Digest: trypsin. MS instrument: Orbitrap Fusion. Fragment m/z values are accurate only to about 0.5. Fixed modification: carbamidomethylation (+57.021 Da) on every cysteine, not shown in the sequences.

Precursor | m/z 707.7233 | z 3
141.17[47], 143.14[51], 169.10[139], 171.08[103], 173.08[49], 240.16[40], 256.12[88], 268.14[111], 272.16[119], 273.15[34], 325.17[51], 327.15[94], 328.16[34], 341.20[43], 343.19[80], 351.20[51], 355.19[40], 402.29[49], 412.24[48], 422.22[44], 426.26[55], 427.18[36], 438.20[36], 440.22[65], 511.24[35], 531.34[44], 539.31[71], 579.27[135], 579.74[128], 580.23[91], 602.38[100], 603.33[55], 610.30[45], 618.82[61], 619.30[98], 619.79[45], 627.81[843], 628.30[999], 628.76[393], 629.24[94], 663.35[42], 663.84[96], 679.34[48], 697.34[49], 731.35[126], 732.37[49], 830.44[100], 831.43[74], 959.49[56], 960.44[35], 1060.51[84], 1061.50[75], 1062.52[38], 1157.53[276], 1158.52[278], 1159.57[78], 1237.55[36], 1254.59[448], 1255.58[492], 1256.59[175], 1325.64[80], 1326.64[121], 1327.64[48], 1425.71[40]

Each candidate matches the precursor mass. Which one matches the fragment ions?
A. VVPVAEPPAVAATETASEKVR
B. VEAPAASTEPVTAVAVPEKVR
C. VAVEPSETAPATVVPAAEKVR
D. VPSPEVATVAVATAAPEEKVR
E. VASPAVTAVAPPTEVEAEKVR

The answer is E, VASPAVTAVAPPTEVEAEKVR. The b and y ion matches total 5 for A, 4 for B, 6 for C, 2 for D and 18 for E.

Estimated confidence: almost certain, 99%
Peaks accounted for:
| m/z | ion |
|---|---|
| 628.30 | y(11) 2+ |
| 1254.59 | y(11) |
| 1157.53 | y(10) |
| 579.27 | y(10) 2+ |
| 731.35 | y(6) |
| 171.08 | b(2) |
| 602.38 | y(5) |
| 830.44 | y(7) |
| 663.84 | y(12) 2+ |
| 327.15 | a(4) |
| 256.12 | y(2)-H2O |
| 1060.51 | y(9) |
| 1325.64 | y(12) |
| 618.82 | y(11)-H2O 2+ |
| 959.49 | y(8) |
| 426.26 | b(5) |
| 143.14 | a(2) |
| 697.34 | b(8) |
| 732.37 | y(6) isotope |
| 402.29 | y(3) |
| 679.34 | b(8)-H2O |
| 240.16 | b(3)-H2O |
| 355.19 | b(4) |
| 1237.55 | y(11)-NH3 |
| 960.44 | y(8) isotope |